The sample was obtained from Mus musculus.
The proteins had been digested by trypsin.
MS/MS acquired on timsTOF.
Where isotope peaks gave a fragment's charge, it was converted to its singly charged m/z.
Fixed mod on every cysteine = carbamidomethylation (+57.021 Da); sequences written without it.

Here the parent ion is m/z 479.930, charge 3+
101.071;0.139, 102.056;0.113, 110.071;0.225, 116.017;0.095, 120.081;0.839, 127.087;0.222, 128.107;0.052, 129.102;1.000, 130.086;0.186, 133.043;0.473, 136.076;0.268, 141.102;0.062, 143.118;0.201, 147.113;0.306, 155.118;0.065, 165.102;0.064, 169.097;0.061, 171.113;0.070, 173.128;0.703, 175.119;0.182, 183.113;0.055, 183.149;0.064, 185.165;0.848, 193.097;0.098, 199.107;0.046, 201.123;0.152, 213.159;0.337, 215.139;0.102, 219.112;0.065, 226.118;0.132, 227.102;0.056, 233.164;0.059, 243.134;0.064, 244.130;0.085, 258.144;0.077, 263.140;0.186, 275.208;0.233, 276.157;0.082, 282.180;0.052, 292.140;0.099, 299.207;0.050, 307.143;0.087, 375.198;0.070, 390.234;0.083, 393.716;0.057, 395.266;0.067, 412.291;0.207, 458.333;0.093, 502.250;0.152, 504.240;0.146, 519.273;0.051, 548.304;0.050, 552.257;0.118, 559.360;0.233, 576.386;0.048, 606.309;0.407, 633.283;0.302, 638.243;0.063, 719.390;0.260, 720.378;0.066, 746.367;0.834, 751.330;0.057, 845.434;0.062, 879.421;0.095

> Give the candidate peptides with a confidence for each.
#1 KAVLFCLSEDKK - 99%

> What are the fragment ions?
102.056 (immonium E), 120.081 (immonium F), 129.102 (y1-H2O), 130.086 (y1-NH3), 133.043 (immonium C(cam)), 141.102 (b3-H2O^2+), 147.113 (y1), 183.113 (b2-NH3), 275.208 (y2), 282.180 (b3-NH3), 299.207 (b3), 390.234 (y3), 395.266 (b4-NH3), 412.291 (b4), 502.250 (y4-NH3), 519.273 (y4), 559.360 (b5), 606.309 (y5), 719.390 (b6), 879.421 (y7)

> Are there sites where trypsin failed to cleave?
Yes, 2: after K1 and K11.